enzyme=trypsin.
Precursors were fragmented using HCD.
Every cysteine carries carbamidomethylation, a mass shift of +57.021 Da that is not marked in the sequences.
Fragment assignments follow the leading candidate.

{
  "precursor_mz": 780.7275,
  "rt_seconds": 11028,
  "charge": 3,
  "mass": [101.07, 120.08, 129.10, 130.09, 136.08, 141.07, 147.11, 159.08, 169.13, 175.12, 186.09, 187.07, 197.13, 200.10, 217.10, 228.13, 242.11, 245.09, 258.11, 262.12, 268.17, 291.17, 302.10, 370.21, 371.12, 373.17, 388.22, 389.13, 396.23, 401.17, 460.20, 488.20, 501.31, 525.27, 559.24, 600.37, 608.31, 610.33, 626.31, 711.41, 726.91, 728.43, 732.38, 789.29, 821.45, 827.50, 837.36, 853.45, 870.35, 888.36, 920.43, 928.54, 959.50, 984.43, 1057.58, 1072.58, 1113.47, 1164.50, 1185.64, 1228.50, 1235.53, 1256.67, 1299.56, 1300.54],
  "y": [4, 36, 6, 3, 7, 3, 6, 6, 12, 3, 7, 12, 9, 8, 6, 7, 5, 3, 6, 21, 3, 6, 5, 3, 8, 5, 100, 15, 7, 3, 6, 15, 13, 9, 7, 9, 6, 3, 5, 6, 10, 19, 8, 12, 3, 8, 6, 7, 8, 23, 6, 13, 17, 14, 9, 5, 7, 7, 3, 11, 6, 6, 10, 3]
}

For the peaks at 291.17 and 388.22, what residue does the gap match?
Spacing 97.05 -> proline (P), residue mass 97.05.

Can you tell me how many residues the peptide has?
It contains 23 residues.

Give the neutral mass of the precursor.
2339.161 Da, where the mass equals 3 times (m/z − 1.00728).

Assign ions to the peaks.
147.11 is y1 +K, 291.17 is y3 +GS, 388.22 is y4 +P, 501.31 is y5 +I, 600.37 is y6 +V, 728.43 is y7 +Q, 827.50 is y8 +V, 928.54 is y9 +T, 1057.58 is y10 +E, 1185.64 is y11 +Q, 726.91 is y14++ +PVA, 187.07 is b2 +AD, 389.13 is b4 +SD, 488.20 is b5 +V, 559.24 is b6 +A, 789.29 is b8 +DD, 888.36 is b9 +V, 129.10 is y1-H2O, 130.09 is y1-NH3, 370.21 is y4-H2O, 711.41 is y7-NH3, 371.12 is b4-H2O, 870.35 is b9-H2O, 159.08 is a2, 460.20 is a5, 169.13 is internal VP-CO, 197.13 is internal VP, 200.10 is internal AQ, 228.13 is internal VQ, 242.11 is internal PGS, 258.11 is internal QE, 268.17 is internal PVA, 302.10 is internal ADD, 373.17 is internal SDVA, 396.23 is internal PVAQ, 401.17 is internal DVAD, 525.27 is internal PVAQE, 101.07 is Q immonium

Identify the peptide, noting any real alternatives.
1) ADSDVADDVPVAQETVQVIPGSK: 99%

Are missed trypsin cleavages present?
It has none.